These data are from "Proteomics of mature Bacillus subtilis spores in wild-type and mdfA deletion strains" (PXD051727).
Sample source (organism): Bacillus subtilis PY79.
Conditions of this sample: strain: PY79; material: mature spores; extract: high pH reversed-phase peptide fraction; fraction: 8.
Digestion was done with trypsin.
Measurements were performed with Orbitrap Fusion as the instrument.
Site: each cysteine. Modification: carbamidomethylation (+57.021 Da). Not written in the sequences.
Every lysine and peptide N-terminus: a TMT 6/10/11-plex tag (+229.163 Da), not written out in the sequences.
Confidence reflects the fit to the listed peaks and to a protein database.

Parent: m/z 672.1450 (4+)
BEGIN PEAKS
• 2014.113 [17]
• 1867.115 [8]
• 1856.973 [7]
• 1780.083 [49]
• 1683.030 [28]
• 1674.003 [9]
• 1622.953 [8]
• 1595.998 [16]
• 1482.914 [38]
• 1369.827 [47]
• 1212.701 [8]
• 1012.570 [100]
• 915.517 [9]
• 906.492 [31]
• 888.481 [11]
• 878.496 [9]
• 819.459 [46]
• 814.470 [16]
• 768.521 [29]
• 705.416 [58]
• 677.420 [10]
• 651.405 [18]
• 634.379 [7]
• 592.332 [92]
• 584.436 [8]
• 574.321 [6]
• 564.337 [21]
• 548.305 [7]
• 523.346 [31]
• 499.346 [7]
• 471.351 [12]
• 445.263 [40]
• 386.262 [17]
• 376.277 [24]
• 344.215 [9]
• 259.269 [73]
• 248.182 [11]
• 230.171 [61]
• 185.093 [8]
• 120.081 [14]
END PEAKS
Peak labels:
| m/z | ion |
|---|---|
| 376.277 | y1 |
| 523.346 | y2 |
| 651.405 | y3 |
| 814.470 | y4 |
| 915.517 | y5 |
| 1012.570 | y6 |
| 1369.827 | y7 |
| 1482.914 | y8 |
| 1595.998 | y9 |
| 1683.030 | y10 |
| 1780.083 | y11 |
| 1867.115 | y12 |
| 344.215 | b1 |
| 445.263 | b2 |
| 592.332 | b3 |
| 705.416 | b4 |
| 819.459 | b5 |
| 906.492 | b6 |
| 1674.003 | b11 |
| 634.379 | y3-NH3 |
| 574.321 | b3-H2O |
| 888.481 | b6-H2O |
| 564.337 | a3 |
| 677.420 | a4 |
| 878.496 | a6 |
| 185.093 | int(SP) |
| 471.351 | int(LK) |
| 584.436 | int(LLK) |
| 768.521 | int(PSLLK) |
| 120.081 | immonium F |
| 230.171 | tag ion |
Peptide candidates:
- NTFINSPSLLKPTYQFK - confident
Molecular formula: C118[13C]12H204N25[15N]3O32 | Calculated mass: 2684.5510 Da | Error: -0.0 ppm | Matched intensity: 85% | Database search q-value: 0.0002 | Source protein: Methylenetetrahydrofolate--tRNA-(uracil-5-)-methyltransferase TrmFO (trmFO, P39815) | Taxon: Bacillus subtilis | Measured neutral mass: 2684.551 Da | Order not fixed by the main ion series: none